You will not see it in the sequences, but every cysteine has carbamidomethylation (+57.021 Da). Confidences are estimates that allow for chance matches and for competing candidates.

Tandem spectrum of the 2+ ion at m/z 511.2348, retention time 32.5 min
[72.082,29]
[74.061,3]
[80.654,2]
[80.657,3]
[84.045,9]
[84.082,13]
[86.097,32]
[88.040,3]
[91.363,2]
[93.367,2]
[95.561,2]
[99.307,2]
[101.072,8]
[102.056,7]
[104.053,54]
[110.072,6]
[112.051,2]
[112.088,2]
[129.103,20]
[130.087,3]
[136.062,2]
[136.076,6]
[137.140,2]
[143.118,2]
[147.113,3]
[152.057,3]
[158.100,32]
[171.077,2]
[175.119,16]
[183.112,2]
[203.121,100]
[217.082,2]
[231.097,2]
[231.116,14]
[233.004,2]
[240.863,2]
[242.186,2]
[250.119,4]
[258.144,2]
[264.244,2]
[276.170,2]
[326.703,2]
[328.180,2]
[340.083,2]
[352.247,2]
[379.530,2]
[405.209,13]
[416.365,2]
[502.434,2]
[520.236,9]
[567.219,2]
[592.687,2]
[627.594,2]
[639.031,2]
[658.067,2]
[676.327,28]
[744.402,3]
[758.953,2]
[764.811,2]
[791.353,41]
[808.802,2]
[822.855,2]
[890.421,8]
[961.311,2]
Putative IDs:
1) MVDGVDTER	0.99
Theoretical neutral mass: 1020.4546 Da
Bonds covered: 6 of 8
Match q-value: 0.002
Precursor neutral mass: 1020.455 Da
Cleavage: one end was not made by the enzyme
Order not fixed by the main ion series: G4-V5, T7-E8
Peak identities: 203.121 [a2], 104.053 [imm(M)], 791.353 [y7], 72.082 [imm(V)], 676.327 [y6], 175.119 [y1], 231.116 [b2], 405.209 [y3], 520.236 [y4], 84.045 [imm(E-H2O)], 890.421 [y8], 102.056 [imm(E)], 88.040 [imm(D)], 74.061 [imm(T)], 217.082 [int DT], 112.088 [imm(R-NH3)], 231.097 [int TE]

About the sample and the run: Digestion of the proteins employed trypsin. Source instrument: Q Exactive.